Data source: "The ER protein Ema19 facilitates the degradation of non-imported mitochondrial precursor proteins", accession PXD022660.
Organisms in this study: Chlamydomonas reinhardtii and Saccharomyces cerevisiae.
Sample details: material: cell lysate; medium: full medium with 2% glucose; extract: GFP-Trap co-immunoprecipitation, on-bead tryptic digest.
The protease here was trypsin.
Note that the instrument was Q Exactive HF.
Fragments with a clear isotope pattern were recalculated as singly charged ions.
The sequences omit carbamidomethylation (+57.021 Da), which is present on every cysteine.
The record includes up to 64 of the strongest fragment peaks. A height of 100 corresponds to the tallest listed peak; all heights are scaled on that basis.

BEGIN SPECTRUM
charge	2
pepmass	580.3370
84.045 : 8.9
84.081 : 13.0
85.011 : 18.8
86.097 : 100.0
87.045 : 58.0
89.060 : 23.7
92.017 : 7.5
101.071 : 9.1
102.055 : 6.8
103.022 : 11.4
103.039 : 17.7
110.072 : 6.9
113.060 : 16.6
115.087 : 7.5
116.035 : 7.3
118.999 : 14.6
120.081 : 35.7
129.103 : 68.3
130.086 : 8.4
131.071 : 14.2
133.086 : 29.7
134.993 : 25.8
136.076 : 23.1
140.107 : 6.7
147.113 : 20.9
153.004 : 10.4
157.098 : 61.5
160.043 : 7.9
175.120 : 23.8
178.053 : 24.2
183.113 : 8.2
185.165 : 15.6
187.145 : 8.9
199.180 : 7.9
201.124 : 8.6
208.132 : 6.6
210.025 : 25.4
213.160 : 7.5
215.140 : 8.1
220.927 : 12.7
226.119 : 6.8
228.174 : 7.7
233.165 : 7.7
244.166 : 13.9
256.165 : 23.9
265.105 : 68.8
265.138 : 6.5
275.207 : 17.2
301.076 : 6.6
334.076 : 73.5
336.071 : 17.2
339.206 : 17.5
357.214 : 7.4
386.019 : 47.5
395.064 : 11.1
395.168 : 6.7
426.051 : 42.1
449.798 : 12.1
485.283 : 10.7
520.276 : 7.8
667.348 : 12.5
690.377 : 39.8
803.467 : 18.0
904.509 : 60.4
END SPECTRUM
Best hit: [Carbamyl]-LVTLAQTDKK
ID confidence: probable
PTMs: carbamylation on the N-terminus
Molecular formula: C50H90N14O17
Calculated mass: 1158.6608 Da
Share of listed intensity explained: 36%
Cleavages seen: 6 of 9
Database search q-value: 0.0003
Taxon: Saccharomyces cerevisiae
Assigned peaks:
imm Q-NH3	84.045
imm K-NH3	84.081
imm L/I	86.097
imm Q	101.071
a1	129.103
y1-NH3	130.086
y1	147.113
b1	157.098
a2	228.174
b2	256.165
y2	275.207
b3-H2O	339.206
b3	357.214
y6	690.377
y7	803.467
y8	904.509